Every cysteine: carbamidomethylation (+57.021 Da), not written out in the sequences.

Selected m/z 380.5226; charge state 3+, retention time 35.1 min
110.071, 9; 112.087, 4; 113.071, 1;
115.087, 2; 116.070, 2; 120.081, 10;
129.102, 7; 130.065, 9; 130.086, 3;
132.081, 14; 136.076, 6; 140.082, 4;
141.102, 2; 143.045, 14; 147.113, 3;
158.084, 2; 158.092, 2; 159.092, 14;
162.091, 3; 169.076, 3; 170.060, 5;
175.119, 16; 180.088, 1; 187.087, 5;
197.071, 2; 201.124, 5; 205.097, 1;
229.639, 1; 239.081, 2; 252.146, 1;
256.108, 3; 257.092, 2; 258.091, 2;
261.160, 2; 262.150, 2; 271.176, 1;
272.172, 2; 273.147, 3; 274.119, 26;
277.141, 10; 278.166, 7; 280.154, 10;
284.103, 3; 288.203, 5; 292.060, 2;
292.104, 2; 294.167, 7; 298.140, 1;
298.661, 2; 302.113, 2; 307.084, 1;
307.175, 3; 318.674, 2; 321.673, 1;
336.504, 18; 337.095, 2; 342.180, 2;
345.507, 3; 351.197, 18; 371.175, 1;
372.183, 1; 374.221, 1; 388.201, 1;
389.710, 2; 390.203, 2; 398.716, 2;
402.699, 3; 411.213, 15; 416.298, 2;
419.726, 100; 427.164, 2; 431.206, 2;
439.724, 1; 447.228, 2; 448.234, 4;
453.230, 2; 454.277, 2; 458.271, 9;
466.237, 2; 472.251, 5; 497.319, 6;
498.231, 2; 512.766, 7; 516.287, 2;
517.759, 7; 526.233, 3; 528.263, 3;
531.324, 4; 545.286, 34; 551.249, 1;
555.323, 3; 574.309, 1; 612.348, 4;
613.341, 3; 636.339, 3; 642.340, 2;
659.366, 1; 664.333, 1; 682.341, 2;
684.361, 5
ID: DWHRPCLR
Est. probability: 0.90
Mods: only the fixed ones; Elemental formula: C49H74N18O12S; Theoretical neutral mass: 1138.5454 Da; Mass error: +0.5 ppm
Peak identities:
immonium H	110.071
immonium R-17	112.087
y1-17	158.092
immonium W	159.092
y1	175.119
internal PC	258.091
y2-17	271.176
y4^2+	273.147
a2	274.119
y6^3+	280.154
b2-18	284.103
y2	288.203
internal HR	294.167
b4^2+	298.140
b2	302.113
y7^3+	342.180
y5^2+	351.197
internal PCL	371.175
y6-17^2+	411.213
y6^2+	419.726
y3-17	431.206
y3	448.234
y7^2+	512.766
y4-17	528.263
y4	545.286
internal HRPC	551.249
y5-17	684.361

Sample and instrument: Species sampled: Homo sapiens. Sample conditions: clinical group: histologically normal; time: adult; material: prostate; extract: SDS-PAGE gel protein fractionation; method: gel fractionation, LTQ Orbitrap Elite; fraction: 22. Enzymatic digestion was performed using trypsin. Fragmentation technique: HCD.